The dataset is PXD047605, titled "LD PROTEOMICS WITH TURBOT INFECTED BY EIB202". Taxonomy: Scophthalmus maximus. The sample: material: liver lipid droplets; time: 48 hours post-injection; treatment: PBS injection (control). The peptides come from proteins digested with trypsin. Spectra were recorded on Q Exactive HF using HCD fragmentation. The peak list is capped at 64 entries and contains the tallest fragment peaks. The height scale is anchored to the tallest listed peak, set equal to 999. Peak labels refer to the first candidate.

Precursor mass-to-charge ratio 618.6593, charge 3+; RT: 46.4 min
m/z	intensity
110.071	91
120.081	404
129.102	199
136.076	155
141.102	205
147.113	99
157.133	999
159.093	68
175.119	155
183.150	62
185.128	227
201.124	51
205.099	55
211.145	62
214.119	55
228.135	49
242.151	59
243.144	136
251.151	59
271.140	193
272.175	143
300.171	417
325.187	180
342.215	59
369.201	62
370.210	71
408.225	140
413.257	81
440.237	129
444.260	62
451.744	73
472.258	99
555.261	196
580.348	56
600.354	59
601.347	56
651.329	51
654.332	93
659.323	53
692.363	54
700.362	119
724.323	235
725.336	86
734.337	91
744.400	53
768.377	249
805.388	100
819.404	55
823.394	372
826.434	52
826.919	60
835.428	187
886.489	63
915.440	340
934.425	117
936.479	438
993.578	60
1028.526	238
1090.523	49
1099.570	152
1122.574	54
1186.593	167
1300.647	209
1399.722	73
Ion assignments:
m/z 175.12: y1 +R
m/z 369.20: y3 +GH
m/z 440.24: y4 +A
m/z 555.26: y5 +D
m/z 654.33: y6 +V
m/z 768.38: y7 +N
m/z 915.44: y8 +F
m/z 1028.53: y9 +L
m/z 1099.57: y10 +A
m/z 1186.59: y11 +S
m/z 1300.65: y12 +N
m/z 1399.72: y13 +V
m/z 700.36: y13++
m/z 835.43: y17++
m/z 185.13: b2 +AI
m/z 242.15: b3 +G
m/z 826.43: b10
m/z 826.92: y17-NH3++
m/z 157.13: a2
m/z 214.12: VN internal
m/z 228.14: IGG internal
m/z 271.14: GGGV internal
m/z 370.21: GVVN internal
m/z 110.07: H immonium
m/z 120.08: F immonium
Rank 1: AIGGGVVNSALFNVDAGHR, probability 0.99
Mods: none; Elemental formula: C80H128N26O25; Calculated mass: 1852.9544 Da; Error: +0.9 ppm; Share of listed intensity explained: 51%; Backbone bonds with an ion: 14 of 18; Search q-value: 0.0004; Measured neutral mass: 1852.956 Da; Peptide ends: one end was not made by the enzyme